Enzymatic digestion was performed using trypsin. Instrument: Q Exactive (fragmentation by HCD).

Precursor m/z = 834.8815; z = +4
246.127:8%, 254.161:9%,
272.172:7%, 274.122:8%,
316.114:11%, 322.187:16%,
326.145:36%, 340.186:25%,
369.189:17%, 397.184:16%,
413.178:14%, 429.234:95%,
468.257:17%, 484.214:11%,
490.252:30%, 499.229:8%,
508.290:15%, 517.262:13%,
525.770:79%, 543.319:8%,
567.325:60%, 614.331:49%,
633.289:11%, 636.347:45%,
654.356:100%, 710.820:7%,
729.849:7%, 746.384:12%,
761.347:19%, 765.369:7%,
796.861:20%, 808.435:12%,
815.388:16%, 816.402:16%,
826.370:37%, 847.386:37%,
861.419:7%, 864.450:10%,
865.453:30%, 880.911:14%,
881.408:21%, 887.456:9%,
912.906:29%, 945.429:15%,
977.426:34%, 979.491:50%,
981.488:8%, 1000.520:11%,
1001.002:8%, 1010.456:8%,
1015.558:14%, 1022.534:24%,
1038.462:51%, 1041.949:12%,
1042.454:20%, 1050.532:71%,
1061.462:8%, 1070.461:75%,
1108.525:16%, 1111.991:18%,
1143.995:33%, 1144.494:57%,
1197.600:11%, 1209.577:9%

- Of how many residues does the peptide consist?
  Residue count: 29.

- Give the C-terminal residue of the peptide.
  Arginine, symbol R.

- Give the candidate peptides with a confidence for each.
  RPDVVSPGGNAFGEEMTATC(+57.02)LRDM(+15.99)DYYLR (prob. 99%)

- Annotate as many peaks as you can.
  int. C(+57.02)L-CO	246.127
b2	254.161
int. C(+57.02)L	274.122
int. GEE	316.114
int. PGGN	326.145
b3	369.189
int. PGGNA	397.184
b4	468.257
b10++	490.252
b11-NH3++	517.262
b11++	525.770
b5	567.325
y4	614.331
b6-H2O	636.347
b6	654.356
y10++	710.820
y11++	761.347
y12++	796.861
b8	808.435
y13-CH4SO++	815.388
y13++	847.386
b9	865.453
y14-CH4SO++	880.911
y14-CH4SO++ isotope	881.408
y14++	912.906
y15-CH4SO++	945.429
y15++	977.426
b10	979.491
a11	1022.534
y17-CH4SO++	1038.462
y16++	1041.949
y16++ isotope	1042.454
b11	1050.532
y17-H2O++	1061.462
y17++	1070.461
y18-CH4SO++	1111.991
y18++	1143.995
y18++ isotope	1144.494
b12	1197.600